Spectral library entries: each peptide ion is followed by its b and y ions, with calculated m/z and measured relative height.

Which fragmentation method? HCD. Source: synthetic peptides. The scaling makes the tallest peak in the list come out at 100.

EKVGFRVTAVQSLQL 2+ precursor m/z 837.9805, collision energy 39
132.102 68 y(1)
258.145 33 b(2)
260.160 50 y(2)
357.213 71 b(3)
608.346 21 b(11)++
859.488 30 y(8)
988.557 79 b(9)
1087.626 100 b(10)
1215.684 76 b(11)
1302.716 41 b(12)
1417.816 28 y(13)

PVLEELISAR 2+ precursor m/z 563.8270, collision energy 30
175.119 3 y(1)
197.128 45 b(2)
246.156 2 y(2)
310.213 10 b(3)
333.188 8 y(3)
439.255 7 b(4)
446.272 10 y(4)
465.766 1 y(8)++
515.301 1 y(9)++
559.356 13 y(5)
568.298 4 b(5)
681.382 4 b(6)
688.399 24 y(6)
794.466 1 b(7)
817.441 41 y(7)
930.525 100 y(8)
1029.594 19 y(9)

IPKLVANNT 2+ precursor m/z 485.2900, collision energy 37
120.066 72 y(1)
211.144 28 b(2)
234.108 33 y(2)
339.239 100 b(3)
348.151 5 y(3)
425.761 2 b(8)++
428.748 5 y(8)++
452.323 58 b(4)
518.257 4 y(5)
551.392 35 b(5)
622.429 37 b(6)
631.341 2 y(6)
736.472 33 b(7)
759.436 18 y(7)
850.515 8 b(8)
856.489 42 y(8)

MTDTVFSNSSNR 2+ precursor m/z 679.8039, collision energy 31
175.119 3 y(1)
233.095 13 b(2)
289.162 2 y(2)
348.122 7 b(3)
376.194 3 y(3)
406.188 1 y(7)++
449.170 12 b(4)
455.723 1 y(8)++
463.226 6 y(4)
506.246 1 y(9)++
548.238 3 b(5)
577.269 9 y(5)
664.301 34 y(6)
695.307 1 b(6)
811.369 100 y(7)
910.438 24 y(8)
1011.485 14 y(9)
1126.512 23 y(10)
1227.560 7 y(11)

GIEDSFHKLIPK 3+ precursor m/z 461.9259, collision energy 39
147.113 29 y(1)
171.113 14 b(2)
244.166 100 y(2)
357.250 4 y(3)
368.247 5 y(6)++
441.782 2 y(7)++
470.334 2 y(4)
485.298 3 y(8)++
542.811 3 y(9)++
598.429 5 y(5)
607.332 3 y(10)++

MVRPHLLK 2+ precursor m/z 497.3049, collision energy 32
147.113 61 y(1)
231.116 5 b(2)
260.197 42 y(2)
311.168 54 b(5)++
367.710 64 b(6)++
373.281 9 y(3)
387.217 18 b(3)
424.252 16 b(7)++
431.785 3 y(7)++
607.393 8 y(5)
621.329 100 b(5)
734.413 67 b(6)
763.494 8 y(6)
847.497 40 b(7)
862.562 7 y(7)

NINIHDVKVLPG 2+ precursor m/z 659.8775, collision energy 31
173.092 100 y(2)
228.134 17 b(2)
286.176 12 y(3)
342.177 12 b(3)
385.245 1 y(4)
432.751 2 y(8)++
455.261 4 b(4)
467.759 2 b(8)++
489.293 1 y(9)++
513.340 2 y(5)
517.293 9 b(9)++
546.314 4 y(10)++
573.835 5 b(10)++
592.320 6 b(5)
612.408 1 y(6)
707.347 16 b(6)
727.435 2 y(7)
806.416 21 b(7)
864.494 5 y(8)
934.510 10 b(8)
1033.579 12 b(9)
1091.621 2 y(10)
1146.663 19 b(10)

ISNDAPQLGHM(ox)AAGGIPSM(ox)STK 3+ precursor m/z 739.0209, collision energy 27
147.113 3 y(1)
201.123 21 b(2)
315.166 3 b(3)
333.660 5 y(6)++
430.193 12 b(4)
501.230 13 b(5)
626.293 3 b(12)++
660.308 4 y(13)++
666.313 44 y(6)
688.818 11 y(14)++
718.833 7 b(15)++
745.361 9 y(15)++
857.916 100 y(17)++
893.435 41 y(18)++
893.440 41 y(9)
950.948 16 y(19)++
964.477 7 y(10)
1007.970 24 y(20)++
1035.514 6 y(11)
1051.486 38 y(21)++
1436.659 4 b(15)

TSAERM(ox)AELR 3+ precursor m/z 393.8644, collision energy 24
175.119 2 y(1)
189.087 12 b(2)
260.124 1 b(3)
273.138 1 b(5)++
288.203 13 y(2)
346.655 1 b(6)++
396.213 4 y(6)++
417.246 2 y(3)
460.735 15 y(7)++
488.283 2 y(4)
496.253 100 y(8)++
539.769 92 y(9)++
545.268 3 b(5)
635.318 1 y(5)
763.340 1 b(7)

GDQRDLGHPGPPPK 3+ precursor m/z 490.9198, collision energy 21
147.113 2 y(1)
244.166 9 y(2)
296.676 57 y(6)++
341.218 2 y(3)
365.206 3 y(7)++
438.271 9 y(4)
440.207 100 b(8)++
450.259 51 y(9)++
488.733 2 b(9)++
495.293 4 y(5)
517.244 40 b(10)++
565.771 43 b(11)++
572.242 31 b(5)
592.345 81 y(6)
614.297 24 b(12)++
662.823 3 b(13)++
707.365 2 y(13)++
742.348 8 b(7)
879.407 35 b(8)

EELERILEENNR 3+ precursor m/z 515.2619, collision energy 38
175.119 28 y(1)
259.092 11 b(2)
289.162 12 y(2)
403.205 44 y(3)
522.283 45 y(8)++
532.247 68 y(4)
586.805 65 y(9)++
643.347 98 y(10)++
657.320 7 b(5)
661.290 100 y(5)
707.868 17 y(11)++
770.404 4 b(6)
774.374 39 y(6)
883.488 6 b(7)
887.458 19 y(7)

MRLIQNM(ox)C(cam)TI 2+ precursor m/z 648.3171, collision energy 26
132.102 7 y(1)
233.150 50 y(2)
288.149 29 b(2)
378.713 21 b(6)++
393.180 25 y(3)
452.231 69 b(7)++
514.317 97 b(4)
540.216 12 y(4)
582.770 29 b(9)++
642.376 98 b(5)
654.259 29 y(5)
756.419 52 b(6)
782.317 20 y(6)
903.454 100 b(7)
1063.484 60 b(8)
1164.532 11 b(9)

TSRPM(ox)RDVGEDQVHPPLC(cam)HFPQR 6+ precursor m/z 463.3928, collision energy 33
175.119 20 y(1)
200.619 8 y(3)++
274.153 6 y(4)++
303.178 3 y(2)
342.682 5 y(5)++
382.517 3 b(10)+++
384.531 11 y(9)+++
400.230 100 y(3)
422.698 5 y(6)++
430.217 4 y(10)+++
430.706 3 b(7)++
479.240 4 y(7)++
480.240 3 b(8)++
508.751 15 b(9)++
527.766 25 y(8)++
542.255 7 b(14)+++
547.299 31 y(4)
573.272 8 b(10)++
576.293 69 y(9)++
630.786 12 b(11)++
639.313 4 y(16)+++
684.358 13 y(5)
694.815 10 b(12)++
744.349 5 b(13)++
812.878 4 b(14)++
844.388 9 y(6)
1054.525 6 y(8)

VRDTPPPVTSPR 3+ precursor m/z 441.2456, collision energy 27
175.119 2 y(1)
230.629 1 y(4)++
236.629 5 b(4)++
256.177 1 b(2)
272.172 4 y(2)
285.156 55 b(5)++
328.690 4 y(6)++
333.682 54 b(6)++
359.204 7 y(3)
371.204 1 b(3)
377.216 10 y(7)++
382.208 14 b(7)++
425.743 3 y(8)++
431.743 2 b(8)++
460.251 61 y(4)
472.251 69 b(4)
482.267 1 b(9)++
559.320 30 y(5)
569.304 8 b(5)
656.373 100 y(6)
666.357 3 b(6)
753.425 12 y(7)
862.478 2 b(8)